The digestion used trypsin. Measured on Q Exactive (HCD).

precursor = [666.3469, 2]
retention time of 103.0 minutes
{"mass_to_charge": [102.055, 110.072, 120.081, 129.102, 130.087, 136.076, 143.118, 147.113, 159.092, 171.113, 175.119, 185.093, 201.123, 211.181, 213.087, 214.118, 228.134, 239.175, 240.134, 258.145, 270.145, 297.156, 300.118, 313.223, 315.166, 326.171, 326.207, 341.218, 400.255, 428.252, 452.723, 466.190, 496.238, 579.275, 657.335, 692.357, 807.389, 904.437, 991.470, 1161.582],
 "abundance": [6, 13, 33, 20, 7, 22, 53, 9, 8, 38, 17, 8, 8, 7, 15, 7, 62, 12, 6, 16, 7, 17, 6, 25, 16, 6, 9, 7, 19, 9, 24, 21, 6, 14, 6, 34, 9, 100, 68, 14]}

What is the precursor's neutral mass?
1330.679 Da; that is (m/z − 1.00728) times 2.

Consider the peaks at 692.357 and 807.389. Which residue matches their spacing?
The spacing of 115.032 matches aspartate (D), whose residue mass is 115.027.

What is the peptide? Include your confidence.
- GLGLSPDLIMC[Carbamidomethyl]R	0.99

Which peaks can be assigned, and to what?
[(904.44, "y7"), (991.47, "y8"), (228.13, "b3"), (143.12, "a2"), (171.11, "b2"), (692.36, "y5"), (313.22, "a4"), (452.72, "y7^2"), (466.19, "y3"), (400.26, "a5"), (175.12, "y1"), (258.15, "GLS internal"), (213.09, "PD internal"), (1161.58, "y10"), (579.28, "y4"), (807.39, "y6"), (428.25, "b5"), (185.09, "SP internal"), (201.12, "LS internal"), (341.22, "b4"), (657.34, "parent-18^2"), (300.12, "SPD internal"), (496.24, "y8^2"), (326.17, "PDL internal"), (240.13, "GLS-18 internal")]

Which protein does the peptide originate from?
CTP synthase (NEMVEDRAFT_v1g239752, A7RPD3), residues 176 to 187.

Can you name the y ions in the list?
y1, y3, y4, y5, y6, y7, y8 and y10.

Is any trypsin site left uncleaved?
Zero.

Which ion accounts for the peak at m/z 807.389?
You are looking at y6 at m/z 807.389, which corresponds to the last 6 residues (DLIMCR), charge 1+.